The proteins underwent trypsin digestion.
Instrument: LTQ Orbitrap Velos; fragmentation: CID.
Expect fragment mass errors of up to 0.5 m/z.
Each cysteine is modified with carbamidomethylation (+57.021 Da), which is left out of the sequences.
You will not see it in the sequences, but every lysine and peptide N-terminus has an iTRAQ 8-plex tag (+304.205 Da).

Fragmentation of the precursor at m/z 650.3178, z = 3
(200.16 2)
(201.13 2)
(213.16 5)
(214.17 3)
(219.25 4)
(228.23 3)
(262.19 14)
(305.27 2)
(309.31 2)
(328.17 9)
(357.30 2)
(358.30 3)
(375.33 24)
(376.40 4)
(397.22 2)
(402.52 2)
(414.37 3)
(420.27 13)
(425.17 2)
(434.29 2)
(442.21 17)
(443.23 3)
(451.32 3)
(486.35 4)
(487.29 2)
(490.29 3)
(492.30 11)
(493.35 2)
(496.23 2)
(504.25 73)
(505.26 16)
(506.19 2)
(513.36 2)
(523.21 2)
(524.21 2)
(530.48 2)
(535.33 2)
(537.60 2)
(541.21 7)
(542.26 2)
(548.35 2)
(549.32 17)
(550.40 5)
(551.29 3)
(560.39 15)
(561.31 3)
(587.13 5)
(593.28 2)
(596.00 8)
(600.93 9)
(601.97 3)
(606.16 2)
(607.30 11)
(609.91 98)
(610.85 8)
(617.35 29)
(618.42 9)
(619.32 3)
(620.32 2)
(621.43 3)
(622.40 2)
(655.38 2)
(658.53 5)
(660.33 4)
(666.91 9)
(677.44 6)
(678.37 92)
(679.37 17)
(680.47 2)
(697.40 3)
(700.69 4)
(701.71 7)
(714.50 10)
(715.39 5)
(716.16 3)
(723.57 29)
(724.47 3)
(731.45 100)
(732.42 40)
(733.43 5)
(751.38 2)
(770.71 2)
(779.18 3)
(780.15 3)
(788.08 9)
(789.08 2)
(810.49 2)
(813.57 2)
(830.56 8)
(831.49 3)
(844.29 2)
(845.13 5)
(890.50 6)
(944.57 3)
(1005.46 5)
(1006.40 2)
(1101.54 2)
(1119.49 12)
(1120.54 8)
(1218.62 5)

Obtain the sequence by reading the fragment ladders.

With m/z 650.3178 and charge 3+, the precursor has a neutral mass of 1947.932 Da.

Stepping through the y ions from the C-terminus, beginning from water plus a proton (19.018):
y2 262.19: +243.17 = maybe D + Q, or E + N, or G + W, or R + S; order not shown
y3 375.33: +113.14 = L/I
y4 504.25: +128.92 = E
y5 617.35: +113.10 = L/I
y6 731.45: +114.10 = N
y7 830.56: +99.11 = V
y8 944.57: +114.01 = N
Gap from the last y ion to MH+: 1004.37 = a stretch that the mass alone does not identify

b series, N-terminal end first, starting from the mass of a proton (1.007):
b1 420.27: +419.26 = D with the terminal +304.21
b2 549.32: +129.05 = E
b3 678.37: +129.05 = E
b5 890.50: +212.13 = maybe D + P, or L/I + V; order not shown
b6 1005.46: +114.96 = D
b7 1119.49: +114.03 = N
b8 1218.62: +99.13 = V

These singly charged ions give only part of the sequence: DEE[212.13]DNVNLEL[243.17]. Read L as L or I.

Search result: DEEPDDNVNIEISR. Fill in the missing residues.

The gap of 212.13 is PD, calculated 212.080.
The gap of 243.17 is SR, calculated 243.133.
The whole peptide comes to 1947.933 Da, against 1947.932 measured.

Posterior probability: 99%
What each peak is: 262.19 (y2) | 375.33 (y3) | 504.25 (y4) | 617.35 (y5) | 731.45 (y6) | 830.56 (y7) | 944.57 (y8) | 530.48 (y9 2+) | 420.27 (b1) | 549.32 (b2) | 678.37 (b3) | 890.50 (b5) | 1005.46 (b6) | 1119.49 (b7) | 560.39 (b7 2+) | 1218.62 (b8) | 609.91 (b8 2+) | 666.91 (b9 2+) | 723.57 (b10 2+) | 788.08 (b11 2+) | 486.35 (y4-H2O) | 660.33 (b3-H2O) | 1101.54 (b7-H2O) | 600.93 (b8-H2O 2+) | 714.50 (b10-H2O 2+ or y6-NH3) | 376.40 (y3 M+1) | 505.26 (y4 M+1) | 550.40 (b2 M+1) | 618.42 (y5 M+1) | 679.37 (b3 M+1) | 732.42 (y6 M+1) | 831.49 (y7 M+1) | 1006.40 (b6 M+1) | 1120.54 (b7 M+1)